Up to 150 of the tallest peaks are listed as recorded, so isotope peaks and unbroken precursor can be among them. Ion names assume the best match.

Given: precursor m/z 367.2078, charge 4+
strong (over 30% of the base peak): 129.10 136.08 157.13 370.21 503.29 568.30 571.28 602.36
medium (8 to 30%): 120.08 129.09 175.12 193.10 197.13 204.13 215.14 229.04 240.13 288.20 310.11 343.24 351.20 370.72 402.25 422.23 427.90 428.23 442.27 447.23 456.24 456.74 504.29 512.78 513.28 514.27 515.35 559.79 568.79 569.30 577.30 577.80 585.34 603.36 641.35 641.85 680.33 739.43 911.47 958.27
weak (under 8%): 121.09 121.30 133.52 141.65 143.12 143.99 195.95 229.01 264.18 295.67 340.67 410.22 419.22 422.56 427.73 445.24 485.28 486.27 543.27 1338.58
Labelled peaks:
175.12	y1 +R
288.20	y2 +L
402.25	y3 +N
503.29	y4 +T
602.36	y5 +V
739.43	y6 +H
370.21	y6²⁺
427.73	y7²⁺ +D
911.47	y8 +G
456.24	y8²⁺
512.78	y9²⁺ +L
577.30	y10²⁺ +E
641.35	y11²⁺ +K
427.90	y11³⁺
442.27	b4
485.28	y4-H2O
486.27	y4-NH3
585.34	y5-NH3
419.22	y7-NH3²⁺
447.23	y8-H2O²⁺
568.30	y10-H2O²⁺
157.13	a2
310.11	internal-GDH
370.72	y6²⁺ M+1
456.74	y8²⁺ M+1
504.29	y4 M+1
513.28	y9²⁺ M+1
568.79	y10-H2O²⁺ M+1
569.30	y10-H2O²⁺ M+2
577.80	y10²⁺ M+1
603.36	y5 M+1
641.85	y11²⁺ M+1
Call: AIKELGDHVTNLR, 99%
Modified residues: none | Elemental formula: C63H108N20O20 | Monoisotopic mass: 1464.8049 Da | Precursor mass error: -1.9 ppm | Intensity explained: 55% | Protein match: Ferritin heavy chain (FTH1, P02794) | Position in protein: 145-157 | Organism: Homo sapiens | Order not shown by the fragments: A1-I2

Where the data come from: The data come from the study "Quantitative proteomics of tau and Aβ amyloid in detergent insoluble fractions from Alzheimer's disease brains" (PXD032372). Sample species: Homo sapiens. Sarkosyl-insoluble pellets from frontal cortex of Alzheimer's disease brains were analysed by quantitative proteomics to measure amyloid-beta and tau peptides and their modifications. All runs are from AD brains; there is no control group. Recorded for this sample: material: frontal cortex; clinical group: Alzheimer's disease. The proteins underwent trypsin digestion. Spectra were acquired by HCD fragmentation; the instrument was Orbitrap Eclipse.